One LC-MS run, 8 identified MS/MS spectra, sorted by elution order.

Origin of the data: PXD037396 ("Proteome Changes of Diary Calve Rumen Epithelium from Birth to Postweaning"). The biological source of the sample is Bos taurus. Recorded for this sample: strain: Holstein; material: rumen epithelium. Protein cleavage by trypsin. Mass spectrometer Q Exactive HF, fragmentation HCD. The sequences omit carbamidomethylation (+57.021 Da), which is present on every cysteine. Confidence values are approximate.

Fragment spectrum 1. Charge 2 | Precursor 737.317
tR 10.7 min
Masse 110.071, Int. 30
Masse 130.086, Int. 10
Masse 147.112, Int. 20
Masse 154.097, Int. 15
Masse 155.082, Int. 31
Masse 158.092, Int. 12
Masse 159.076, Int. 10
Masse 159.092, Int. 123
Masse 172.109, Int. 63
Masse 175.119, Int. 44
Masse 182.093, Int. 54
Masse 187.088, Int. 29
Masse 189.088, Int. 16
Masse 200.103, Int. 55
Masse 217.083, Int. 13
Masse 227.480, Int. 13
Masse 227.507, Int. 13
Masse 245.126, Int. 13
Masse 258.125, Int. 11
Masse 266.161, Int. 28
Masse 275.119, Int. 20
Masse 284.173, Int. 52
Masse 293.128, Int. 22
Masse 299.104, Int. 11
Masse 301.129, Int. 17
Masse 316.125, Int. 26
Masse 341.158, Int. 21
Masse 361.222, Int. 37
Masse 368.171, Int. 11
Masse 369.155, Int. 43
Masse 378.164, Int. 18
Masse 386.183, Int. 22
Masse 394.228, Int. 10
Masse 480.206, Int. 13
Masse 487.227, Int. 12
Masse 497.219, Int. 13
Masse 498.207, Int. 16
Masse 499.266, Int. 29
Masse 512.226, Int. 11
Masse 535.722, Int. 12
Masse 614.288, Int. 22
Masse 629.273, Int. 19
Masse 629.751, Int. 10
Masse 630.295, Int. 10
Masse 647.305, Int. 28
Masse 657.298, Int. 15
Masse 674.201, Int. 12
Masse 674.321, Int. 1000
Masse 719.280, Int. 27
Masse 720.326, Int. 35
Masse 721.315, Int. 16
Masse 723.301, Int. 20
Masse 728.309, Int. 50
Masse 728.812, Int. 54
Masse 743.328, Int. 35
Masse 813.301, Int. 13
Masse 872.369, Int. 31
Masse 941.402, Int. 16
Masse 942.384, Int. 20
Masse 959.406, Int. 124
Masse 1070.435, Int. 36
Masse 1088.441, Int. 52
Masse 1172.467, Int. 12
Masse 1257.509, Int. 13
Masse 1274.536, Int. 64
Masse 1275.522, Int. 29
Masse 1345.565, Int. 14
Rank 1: QAWESEEDSQHK
Probability correct: 0.99
Monoisotopic mass: 1472.6168 Da
Peak assignments: 959.406 [y8], 159.092 [W immonium], 1274.536 [y10], 172.109 [a2], 200.103 [b2], 182.093 [b2-H2O], 728.812 [prec-NH3++], 284.173 [y2], 1088.441 [y9], 728.309 [prec-H2O++], 369.155 [b3-NH3], 1070.435 [y9-H2O], 743.328 [y6], 872.369 [y7], 110.071 [H immonium], 499.266 [y4], 266.161 [y2-H2O], 386.183 [b3], 614.288 [y5], 147.112 [y1], 942.384 [y8-NH3], 941.402 [y8-H2O], 1345.565 [y11], 497.219 [b4-H2O], 480.206 [y8++], 1257.509 [y10-NH3], 535.722 [y9-H2O++], 368.171 [b3-H2O], 130.086 [y1-NH3]

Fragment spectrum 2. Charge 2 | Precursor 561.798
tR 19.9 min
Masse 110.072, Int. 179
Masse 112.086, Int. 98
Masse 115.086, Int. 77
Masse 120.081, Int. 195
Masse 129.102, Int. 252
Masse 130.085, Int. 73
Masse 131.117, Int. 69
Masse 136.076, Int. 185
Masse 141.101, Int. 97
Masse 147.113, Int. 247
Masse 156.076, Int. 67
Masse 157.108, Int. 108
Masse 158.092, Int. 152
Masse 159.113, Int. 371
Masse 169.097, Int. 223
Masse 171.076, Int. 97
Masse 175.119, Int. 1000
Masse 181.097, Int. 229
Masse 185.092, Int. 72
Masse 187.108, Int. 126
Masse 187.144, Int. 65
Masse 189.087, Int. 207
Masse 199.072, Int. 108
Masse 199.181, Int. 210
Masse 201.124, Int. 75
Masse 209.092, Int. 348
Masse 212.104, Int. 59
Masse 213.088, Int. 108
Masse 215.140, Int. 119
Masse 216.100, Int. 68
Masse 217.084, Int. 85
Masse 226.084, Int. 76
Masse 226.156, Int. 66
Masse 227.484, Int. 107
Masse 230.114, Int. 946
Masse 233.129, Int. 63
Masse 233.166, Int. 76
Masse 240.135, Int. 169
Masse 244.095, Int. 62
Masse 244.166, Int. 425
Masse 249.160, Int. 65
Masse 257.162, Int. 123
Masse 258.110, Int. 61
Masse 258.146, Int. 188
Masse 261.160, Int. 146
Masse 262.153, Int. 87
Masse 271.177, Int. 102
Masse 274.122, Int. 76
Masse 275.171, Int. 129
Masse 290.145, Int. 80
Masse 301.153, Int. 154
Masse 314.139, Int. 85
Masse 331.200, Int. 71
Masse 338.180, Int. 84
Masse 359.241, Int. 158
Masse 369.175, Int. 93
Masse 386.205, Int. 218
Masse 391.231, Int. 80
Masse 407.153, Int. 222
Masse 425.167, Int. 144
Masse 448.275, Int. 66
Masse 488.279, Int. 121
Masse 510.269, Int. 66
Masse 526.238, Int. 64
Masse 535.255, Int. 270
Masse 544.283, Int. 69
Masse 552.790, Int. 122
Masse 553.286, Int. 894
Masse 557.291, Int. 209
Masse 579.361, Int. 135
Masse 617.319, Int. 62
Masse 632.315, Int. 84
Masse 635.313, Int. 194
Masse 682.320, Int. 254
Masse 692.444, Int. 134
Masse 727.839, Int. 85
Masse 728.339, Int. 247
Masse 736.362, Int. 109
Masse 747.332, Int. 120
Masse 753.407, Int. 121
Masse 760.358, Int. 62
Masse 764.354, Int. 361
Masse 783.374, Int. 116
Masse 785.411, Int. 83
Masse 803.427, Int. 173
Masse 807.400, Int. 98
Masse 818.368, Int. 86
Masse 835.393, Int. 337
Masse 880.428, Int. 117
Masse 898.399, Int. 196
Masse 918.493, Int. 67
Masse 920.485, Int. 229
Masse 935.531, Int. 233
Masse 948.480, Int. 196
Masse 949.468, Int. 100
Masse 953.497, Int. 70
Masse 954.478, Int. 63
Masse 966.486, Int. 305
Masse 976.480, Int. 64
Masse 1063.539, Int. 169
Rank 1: RYSVEEALR
Probability correct: 0.99
Monoisotopic mass: 1121.5829 Da
Peak assignments: 175.119 [y1], 553.286 [prec-NH3++], 764.354 [b6], 835.393 [b7], 966.486 [y8], 920.485 [a8], 948.480 [b8], 635.313 [b5], 136.076 [Y immonium], 803.427 [y7], 359.241 [y3], 158.092 [y1-NH3], 552.790 [prec-H2O++], 488.279 [y4], 747.332 [b6-NH3], 736.362 [a6], 157.108 [y1-H2O], 271.177 [y2-NH3], 949.468 [y8-NH3], 807.400 [a7], 112.086 [R-NH3 immonium], 818.368 [b7-NH3], 785.411 [y7-H2O], 617.319 [y5]
Probable second peptide in the scan: EPDTFMEQK (2+), giving 147.113 [y1], 275.171 [y2], 535.255 [y4], 682.320 [y5], 783.374 [y6], 898.399 [y7]

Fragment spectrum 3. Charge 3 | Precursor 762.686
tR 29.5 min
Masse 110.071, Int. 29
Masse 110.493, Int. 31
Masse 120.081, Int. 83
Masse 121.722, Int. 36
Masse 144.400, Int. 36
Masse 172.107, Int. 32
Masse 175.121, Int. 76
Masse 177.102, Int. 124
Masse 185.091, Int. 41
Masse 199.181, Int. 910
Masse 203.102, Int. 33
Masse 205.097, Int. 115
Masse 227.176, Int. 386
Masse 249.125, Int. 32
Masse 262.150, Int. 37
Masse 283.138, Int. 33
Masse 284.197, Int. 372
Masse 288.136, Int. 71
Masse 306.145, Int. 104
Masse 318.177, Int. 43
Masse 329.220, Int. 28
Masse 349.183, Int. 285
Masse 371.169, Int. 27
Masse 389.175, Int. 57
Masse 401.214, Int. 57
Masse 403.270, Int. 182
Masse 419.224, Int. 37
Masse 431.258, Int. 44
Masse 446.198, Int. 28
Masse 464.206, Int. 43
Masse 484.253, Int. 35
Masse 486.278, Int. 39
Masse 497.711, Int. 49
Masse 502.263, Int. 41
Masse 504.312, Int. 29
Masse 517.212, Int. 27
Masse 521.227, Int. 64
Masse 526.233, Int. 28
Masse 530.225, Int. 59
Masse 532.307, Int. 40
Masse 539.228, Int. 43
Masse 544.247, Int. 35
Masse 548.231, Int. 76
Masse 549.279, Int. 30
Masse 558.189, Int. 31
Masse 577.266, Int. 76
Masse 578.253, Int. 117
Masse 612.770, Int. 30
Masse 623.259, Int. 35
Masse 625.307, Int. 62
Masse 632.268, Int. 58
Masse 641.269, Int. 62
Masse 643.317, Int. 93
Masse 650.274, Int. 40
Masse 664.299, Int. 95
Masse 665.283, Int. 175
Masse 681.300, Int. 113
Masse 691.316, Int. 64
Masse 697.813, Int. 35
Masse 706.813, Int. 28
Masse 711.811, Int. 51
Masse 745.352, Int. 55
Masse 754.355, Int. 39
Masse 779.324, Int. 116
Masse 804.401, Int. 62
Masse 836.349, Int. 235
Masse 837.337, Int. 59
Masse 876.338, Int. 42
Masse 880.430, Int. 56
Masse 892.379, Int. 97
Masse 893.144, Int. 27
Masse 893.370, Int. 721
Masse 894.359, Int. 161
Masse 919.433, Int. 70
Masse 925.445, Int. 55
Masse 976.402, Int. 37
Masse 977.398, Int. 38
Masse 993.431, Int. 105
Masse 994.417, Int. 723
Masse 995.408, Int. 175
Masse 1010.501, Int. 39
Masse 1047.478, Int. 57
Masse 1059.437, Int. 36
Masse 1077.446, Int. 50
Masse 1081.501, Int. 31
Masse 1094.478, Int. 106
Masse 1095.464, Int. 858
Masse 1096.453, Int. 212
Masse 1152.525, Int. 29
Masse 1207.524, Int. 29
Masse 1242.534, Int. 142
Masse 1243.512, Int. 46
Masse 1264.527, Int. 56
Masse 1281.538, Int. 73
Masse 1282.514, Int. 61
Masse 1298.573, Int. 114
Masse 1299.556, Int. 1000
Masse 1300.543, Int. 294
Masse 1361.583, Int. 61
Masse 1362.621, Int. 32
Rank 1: TGFHTVPGQPGCQDINECLR
Probability correct: 0.90
Monoisotopic mass: 2285.0317 Da
Peak assignments: 681.300 [y11++], 306.145 [b3], 643.317 [b6], 120.081 [F immonium], 175.121 [y1], 577.266 [y4], 288.136 [b3-H2O], 919.433 [y7], 691.316 [y5], 625.307 [b6-H2O], 804.401 [y6], 1361.583 [y11], 1047.478 [y8], 1264.527 [y10], 925.445 [b9], 544.247 [b5], 1207.524 [y9], 110.071 [H immonium], 526.233 [b5-H2O]

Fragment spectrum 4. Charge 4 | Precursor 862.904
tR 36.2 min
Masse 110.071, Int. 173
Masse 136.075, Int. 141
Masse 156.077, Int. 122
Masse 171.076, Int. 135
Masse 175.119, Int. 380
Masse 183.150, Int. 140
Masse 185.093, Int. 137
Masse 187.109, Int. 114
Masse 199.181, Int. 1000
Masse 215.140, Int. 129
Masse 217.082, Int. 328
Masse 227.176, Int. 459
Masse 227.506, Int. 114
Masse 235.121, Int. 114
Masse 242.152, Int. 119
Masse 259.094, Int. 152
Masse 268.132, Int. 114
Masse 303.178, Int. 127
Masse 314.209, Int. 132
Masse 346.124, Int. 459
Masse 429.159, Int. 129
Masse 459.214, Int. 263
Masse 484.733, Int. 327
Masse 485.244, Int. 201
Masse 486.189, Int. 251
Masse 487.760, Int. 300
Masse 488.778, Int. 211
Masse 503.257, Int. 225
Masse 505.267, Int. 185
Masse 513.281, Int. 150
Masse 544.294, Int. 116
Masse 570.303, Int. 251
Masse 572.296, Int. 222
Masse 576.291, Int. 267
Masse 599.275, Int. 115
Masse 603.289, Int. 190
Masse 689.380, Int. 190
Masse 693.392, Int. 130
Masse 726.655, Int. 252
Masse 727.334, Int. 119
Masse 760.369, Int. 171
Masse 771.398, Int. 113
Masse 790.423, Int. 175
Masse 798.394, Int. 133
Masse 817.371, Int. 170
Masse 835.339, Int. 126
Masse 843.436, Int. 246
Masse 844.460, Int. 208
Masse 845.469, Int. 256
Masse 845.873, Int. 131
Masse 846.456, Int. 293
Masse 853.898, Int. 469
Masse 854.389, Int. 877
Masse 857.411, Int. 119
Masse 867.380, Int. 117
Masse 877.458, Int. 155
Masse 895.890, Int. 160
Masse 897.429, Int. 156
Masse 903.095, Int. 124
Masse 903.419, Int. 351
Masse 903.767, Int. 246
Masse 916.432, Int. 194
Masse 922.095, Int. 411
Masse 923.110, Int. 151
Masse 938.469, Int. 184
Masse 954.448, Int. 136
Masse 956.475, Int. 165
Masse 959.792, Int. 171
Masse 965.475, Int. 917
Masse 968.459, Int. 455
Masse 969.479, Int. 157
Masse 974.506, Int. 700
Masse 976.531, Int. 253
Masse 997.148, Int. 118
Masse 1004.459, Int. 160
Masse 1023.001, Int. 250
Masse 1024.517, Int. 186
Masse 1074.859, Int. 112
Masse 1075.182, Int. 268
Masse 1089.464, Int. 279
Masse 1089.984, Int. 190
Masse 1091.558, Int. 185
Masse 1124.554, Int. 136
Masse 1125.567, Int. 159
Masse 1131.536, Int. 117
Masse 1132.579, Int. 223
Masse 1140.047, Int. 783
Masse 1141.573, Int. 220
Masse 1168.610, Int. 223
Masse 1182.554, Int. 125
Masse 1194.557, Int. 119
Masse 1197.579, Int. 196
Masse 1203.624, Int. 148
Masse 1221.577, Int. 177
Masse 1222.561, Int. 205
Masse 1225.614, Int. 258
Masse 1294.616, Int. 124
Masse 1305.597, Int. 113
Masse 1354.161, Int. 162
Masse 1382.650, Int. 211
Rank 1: LLSEEIGPSEDPHDPERDTQAGTPSTLALCGR
Probability correct: 0.90
Monoisotopic mass: 3447.6212 Da
Peak assignments: 199.181 [a2], 965.475 [y18++], 1140.047 [y21++], 974.506 [y9], 227.176 [b2], 346.124 [internal SEE], 922.095 [y26+++], 175.119 [y1], 487.760 [y9++], 576.291 [y5], 1023.001 [y19++], 843.436 [y16-H2O++], 1132.579 [y11], 572.296 [b5], 1382.650 [y26++], 1197.579 [y22++], 689.380 [y6], 790.423 [y7], 110.071 [H immonium], 760.369 [y21+++], 959.792 [y27+++], 956.475 [y18-H2O++], 877.458 [y8], 1203.624 [y12], 314.209 [b3], 903.095 [y25+++], 1131.536 [y21-NH3++], 1305.597 [y24++]

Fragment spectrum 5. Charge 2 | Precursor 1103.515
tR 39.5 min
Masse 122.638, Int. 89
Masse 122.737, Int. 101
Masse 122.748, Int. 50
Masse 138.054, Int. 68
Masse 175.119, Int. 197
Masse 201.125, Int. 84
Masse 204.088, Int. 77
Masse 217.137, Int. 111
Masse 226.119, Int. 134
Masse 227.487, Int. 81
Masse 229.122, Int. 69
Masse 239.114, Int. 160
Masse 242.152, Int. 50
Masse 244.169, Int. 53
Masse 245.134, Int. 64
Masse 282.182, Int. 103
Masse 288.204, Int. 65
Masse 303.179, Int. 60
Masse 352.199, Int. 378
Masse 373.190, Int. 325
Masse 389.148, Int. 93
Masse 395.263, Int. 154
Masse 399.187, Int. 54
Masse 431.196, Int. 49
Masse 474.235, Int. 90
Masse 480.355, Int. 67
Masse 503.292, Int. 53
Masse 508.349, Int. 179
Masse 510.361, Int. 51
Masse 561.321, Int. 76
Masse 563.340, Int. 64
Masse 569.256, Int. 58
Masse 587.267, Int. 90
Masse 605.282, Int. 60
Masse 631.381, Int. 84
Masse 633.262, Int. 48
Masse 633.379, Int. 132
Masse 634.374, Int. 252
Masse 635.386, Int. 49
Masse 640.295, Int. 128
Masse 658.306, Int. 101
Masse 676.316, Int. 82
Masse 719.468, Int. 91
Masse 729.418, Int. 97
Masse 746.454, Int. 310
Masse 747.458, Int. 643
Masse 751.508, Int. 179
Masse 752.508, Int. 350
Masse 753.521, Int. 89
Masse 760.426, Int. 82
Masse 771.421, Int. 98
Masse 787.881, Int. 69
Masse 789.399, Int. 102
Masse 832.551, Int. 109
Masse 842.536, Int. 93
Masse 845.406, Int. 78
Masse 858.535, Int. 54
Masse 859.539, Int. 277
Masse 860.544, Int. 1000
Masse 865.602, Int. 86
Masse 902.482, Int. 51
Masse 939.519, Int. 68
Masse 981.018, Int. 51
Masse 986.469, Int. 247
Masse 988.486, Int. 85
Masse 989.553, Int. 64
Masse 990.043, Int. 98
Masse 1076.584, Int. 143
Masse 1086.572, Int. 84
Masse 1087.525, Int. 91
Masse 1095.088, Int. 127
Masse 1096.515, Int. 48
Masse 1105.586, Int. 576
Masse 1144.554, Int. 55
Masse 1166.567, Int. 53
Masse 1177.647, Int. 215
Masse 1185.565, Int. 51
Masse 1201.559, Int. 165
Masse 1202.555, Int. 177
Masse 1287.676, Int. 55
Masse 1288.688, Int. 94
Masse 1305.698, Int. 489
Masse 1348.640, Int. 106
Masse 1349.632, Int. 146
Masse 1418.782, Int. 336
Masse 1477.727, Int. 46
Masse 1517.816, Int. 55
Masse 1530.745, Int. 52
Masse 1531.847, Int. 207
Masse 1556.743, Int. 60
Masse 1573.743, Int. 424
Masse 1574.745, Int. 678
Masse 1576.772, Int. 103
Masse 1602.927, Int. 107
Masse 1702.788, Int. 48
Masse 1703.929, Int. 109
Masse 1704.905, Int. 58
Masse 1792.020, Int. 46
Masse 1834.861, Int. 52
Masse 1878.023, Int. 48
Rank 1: MIQMEPQFGGTPCPETVQR
Probability correct: 0.99
Monoisotopic mass: 2205.0017 Da
Peak assignments: 1574.745 [y14 iso1], 1573.743 [y14], 373.190 [b3], 986.469 [y8], 175.119 [y1], 1202.555 [b11-H2O], 1201.559 [y11], 1349.632 [y12 iso1], 217.137 [a2], 1348.640 [y12], 1087.525 [y9], 245.134 [b2], 1556.743 [y14-NH3], 303.179 [y2], 1144.554 [y10], 503.292 [y4], 633.262 [b5], 1702.788 [y15]
Probable second peptide in the scan: EVTSSTALIQTSKTEITELR (2+), giving 288.204 [y2], 605.282 [b6], 631.381 [y5], 676.316 [b7], 789.399 [b8], 902.482 [b9], 1177.647 [y10], 1305.698 [y11], 1418.782 [y12], 1878.023 [y17]

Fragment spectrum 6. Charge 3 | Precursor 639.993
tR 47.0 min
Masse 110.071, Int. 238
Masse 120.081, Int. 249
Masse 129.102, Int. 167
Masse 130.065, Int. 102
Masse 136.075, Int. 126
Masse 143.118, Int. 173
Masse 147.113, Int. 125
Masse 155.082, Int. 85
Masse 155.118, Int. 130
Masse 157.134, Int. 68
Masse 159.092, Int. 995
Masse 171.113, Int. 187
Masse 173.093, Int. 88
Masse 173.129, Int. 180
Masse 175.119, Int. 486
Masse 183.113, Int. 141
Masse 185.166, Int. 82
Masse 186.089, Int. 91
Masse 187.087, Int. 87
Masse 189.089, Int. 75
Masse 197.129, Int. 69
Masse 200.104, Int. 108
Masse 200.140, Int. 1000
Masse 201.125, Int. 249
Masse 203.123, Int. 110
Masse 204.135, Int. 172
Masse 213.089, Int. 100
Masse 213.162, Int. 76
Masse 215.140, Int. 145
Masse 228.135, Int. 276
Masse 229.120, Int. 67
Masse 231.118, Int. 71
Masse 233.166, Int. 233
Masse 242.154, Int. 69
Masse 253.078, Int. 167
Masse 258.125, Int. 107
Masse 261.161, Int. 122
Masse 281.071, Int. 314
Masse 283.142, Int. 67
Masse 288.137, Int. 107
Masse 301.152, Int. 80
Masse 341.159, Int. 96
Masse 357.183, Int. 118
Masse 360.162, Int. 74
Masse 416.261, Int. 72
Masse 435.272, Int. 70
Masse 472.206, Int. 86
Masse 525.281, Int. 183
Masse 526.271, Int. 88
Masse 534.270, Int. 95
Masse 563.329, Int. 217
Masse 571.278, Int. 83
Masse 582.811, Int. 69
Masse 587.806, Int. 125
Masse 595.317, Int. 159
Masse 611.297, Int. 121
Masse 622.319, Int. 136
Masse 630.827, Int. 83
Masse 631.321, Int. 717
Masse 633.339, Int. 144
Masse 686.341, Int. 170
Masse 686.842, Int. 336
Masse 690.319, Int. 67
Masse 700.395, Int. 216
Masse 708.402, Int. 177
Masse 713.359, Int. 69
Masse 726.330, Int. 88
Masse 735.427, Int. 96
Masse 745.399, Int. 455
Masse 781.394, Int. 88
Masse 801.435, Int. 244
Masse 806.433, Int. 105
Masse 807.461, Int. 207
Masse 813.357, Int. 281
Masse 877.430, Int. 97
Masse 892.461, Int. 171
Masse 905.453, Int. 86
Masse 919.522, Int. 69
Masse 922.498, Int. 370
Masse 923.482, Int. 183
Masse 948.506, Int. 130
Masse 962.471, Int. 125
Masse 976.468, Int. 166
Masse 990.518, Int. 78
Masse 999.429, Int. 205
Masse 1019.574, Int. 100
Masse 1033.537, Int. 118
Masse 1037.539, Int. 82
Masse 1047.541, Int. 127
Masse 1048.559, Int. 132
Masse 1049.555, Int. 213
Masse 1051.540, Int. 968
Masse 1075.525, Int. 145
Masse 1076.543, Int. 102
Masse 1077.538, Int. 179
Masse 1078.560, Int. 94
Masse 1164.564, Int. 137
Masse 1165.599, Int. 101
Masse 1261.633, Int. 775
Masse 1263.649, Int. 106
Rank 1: VAWTAQPDTFTHFQLR
Probability correct: 0.99
Monoisotopic mass: 1916.9533 Da
Peak assignments: 159.092 [W immonium], 1261.633 [y10], 631.321 [y10++], 175.119 [y1], 686.842 [y11-NH3++], 120.081 [F immonium], 801.435 [y6], 110.071 [H immonium], 563.329 [y4], 700.395 [y5], 1049.555 [y8], 171.113 [b2], 525.281 [y8++], 143.118 [a2], 686.341 [y11-H2O++], 622.319 [y10-H2O++], 948.506 [y7], 781.394 [y13++], 301.152 [internal TAQ], 416.261 [y3], 283.142 [internal TAQ-H2O]

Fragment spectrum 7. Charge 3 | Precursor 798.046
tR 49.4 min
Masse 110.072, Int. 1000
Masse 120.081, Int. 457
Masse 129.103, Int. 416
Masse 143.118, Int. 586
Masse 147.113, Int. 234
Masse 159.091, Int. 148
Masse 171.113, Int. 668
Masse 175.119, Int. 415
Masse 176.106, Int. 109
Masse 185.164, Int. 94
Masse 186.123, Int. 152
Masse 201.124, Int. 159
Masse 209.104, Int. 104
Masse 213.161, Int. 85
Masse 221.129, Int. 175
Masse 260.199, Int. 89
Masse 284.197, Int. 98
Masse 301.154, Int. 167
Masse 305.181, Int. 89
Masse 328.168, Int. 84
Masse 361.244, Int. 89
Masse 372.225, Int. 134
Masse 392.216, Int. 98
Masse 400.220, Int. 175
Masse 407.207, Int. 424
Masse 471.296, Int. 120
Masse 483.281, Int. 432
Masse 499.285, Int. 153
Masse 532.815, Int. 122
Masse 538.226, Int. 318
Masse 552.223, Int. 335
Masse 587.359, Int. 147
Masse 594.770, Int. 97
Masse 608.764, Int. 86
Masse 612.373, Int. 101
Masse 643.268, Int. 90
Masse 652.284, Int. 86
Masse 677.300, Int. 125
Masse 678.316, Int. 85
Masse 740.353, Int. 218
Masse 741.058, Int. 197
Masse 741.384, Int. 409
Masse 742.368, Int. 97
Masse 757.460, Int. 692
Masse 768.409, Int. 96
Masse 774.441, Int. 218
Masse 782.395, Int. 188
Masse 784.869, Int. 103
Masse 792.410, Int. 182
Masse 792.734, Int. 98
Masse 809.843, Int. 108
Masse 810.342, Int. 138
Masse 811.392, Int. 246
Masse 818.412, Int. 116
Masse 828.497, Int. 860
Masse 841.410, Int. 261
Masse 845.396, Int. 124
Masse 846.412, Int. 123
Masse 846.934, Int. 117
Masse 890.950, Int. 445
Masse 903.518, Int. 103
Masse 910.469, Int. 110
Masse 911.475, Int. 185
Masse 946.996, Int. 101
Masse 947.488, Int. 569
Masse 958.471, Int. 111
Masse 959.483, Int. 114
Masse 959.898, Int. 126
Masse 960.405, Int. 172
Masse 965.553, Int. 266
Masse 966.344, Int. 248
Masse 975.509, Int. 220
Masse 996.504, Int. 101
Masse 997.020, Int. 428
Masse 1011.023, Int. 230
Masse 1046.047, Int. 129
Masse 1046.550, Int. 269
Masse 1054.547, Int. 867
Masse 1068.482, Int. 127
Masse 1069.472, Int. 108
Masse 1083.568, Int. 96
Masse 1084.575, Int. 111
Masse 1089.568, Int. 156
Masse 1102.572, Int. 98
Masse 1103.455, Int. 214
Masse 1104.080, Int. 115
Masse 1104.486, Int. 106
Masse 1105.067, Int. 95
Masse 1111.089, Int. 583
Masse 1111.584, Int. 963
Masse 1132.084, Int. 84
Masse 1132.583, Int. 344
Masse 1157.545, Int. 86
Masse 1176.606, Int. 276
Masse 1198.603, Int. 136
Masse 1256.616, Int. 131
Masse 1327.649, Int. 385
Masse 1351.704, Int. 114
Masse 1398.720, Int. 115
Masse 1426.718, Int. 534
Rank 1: FTDDDRTDHLSWEWNLTIK
Probability correct: 0.90
Monoisotopic mass: 2391.1131 Da
Peak assignments: 110.072 [H immonium], 120.081 [F immonium], 890.950 [y14-H2O++], 129.103 [y1-H2O], 552.223 [b9++], 1176.606 [y9], 147.113 [y1], 774.441 [y6], 1103.455 [b9], 221.129 [a2], 960.405 [b15++ iso1], 1089.568 [y8], 159.091 [W immonium], 810.342 [b13++ iso1], 959.898 [b15++], 809.843 [b13++], 643.268 [b11-H2O++], 361.244 [y3], 260.199 [y2], 652.284 [b11++], 608.764 [b10++]
Probable second peptide in the scan: FGTFHSPALEDADFDGKPMVLVAGQYSTGK (4+), giving 305.181 [y3], 392.216 [y4], 677.300 [b6], 740.353 [y7], 811.392 [y8], 845.396 [b8], 910.469 [y9]

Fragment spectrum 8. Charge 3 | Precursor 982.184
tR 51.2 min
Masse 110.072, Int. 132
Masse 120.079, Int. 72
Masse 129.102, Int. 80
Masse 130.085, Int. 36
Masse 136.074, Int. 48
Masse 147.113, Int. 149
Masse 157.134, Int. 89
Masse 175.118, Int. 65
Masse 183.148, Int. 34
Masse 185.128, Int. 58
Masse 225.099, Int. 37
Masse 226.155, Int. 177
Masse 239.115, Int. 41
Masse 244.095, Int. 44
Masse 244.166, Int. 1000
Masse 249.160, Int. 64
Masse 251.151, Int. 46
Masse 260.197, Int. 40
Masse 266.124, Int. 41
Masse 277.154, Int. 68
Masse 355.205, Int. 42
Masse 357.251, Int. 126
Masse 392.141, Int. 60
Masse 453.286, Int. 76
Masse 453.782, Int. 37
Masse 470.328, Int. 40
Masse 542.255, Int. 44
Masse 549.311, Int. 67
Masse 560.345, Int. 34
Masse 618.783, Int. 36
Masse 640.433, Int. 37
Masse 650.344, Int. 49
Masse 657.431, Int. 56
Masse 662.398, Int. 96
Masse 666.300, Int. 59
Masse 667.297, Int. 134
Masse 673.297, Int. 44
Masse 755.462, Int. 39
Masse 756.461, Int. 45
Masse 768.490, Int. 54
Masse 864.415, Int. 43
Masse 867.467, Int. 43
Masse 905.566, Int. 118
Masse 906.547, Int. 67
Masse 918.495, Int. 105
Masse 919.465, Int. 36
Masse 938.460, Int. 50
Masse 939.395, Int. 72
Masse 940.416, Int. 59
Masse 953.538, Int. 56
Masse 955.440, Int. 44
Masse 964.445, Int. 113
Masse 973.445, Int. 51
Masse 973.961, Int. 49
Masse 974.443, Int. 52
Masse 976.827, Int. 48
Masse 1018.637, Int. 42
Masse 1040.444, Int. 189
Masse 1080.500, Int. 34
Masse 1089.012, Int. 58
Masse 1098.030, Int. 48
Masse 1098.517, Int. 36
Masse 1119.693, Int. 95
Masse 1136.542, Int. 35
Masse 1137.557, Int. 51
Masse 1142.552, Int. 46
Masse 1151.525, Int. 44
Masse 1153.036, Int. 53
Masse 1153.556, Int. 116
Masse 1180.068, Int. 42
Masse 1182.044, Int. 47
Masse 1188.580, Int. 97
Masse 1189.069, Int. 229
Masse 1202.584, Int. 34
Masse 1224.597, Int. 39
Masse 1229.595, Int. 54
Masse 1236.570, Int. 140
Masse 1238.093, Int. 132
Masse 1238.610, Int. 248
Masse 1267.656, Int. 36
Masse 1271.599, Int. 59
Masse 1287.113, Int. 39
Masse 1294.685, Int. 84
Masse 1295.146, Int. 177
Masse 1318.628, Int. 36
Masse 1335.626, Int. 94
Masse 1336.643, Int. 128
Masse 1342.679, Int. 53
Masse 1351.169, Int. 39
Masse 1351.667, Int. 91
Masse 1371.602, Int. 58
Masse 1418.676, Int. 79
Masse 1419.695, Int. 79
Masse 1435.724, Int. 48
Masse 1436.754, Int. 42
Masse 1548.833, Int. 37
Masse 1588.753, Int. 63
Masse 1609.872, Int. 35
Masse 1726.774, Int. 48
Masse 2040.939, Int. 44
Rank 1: ALDQNMEHTPVVFEDVTLHQAVILPK
Probability correct: 0.99
Monoisotopic mass: 2943.5164 Da
Peak assignments: 244.166 [y2], 1040.444 [b9], 226.155 [y2-H2O], 147.113 [y1], 1236.570 [b11], 1238.093 [b22++], 110.072 [H immonium], 357.251 [y3], 905.566 [y8], 1188.580 [b21++], 1119.693 [y10], 1335.626 [b12], 1351.667 [b24++ iso1], 157.134 [a2], 129.102 [y1-H2O], 453.286 [y8++], 120.079 [F immonium], 939.395 [b8], 392.141 [internal FED], 185.128 [b2], 1089.012 [b19++], 768.490 [y7], 1229.595 [b22-NH3++], 1153.036 [b20++], 1342.679 [b24-NH3++], 1726.774 [b15], 251.151 [internal LH], 542.255 [b5], 673.297 [b6], 955.440 [b17-NH3++], 1180.068 [b21-NH3++], 1018.637 [y9], 266.124 [internal HQ], 239.115 [internal HT], 470.328 [y4], 1351.169 [b24++], 640.433 [y6], 618.783 [b11++], 130.085 [y1-NH3], 1318.628 [b12-NH3], 1609.872 [y14], 560.345 [y10++], 1080.500 [b19-NH3++]